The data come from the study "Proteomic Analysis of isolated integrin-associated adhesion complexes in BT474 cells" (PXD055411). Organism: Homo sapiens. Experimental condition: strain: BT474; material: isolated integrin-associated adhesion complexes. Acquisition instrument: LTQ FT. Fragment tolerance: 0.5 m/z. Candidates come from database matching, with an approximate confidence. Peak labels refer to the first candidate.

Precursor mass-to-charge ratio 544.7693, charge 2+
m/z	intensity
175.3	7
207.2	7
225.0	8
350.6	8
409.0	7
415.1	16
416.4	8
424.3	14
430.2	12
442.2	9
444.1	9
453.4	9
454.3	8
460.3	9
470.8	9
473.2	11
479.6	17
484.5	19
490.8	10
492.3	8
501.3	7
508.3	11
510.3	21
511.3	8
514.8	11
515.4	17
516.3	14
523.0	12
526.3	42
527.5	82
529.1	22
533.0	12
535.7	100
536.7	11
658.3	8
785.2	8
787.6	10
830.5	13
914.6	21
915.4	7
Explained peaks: none
Best candidate: no reliable match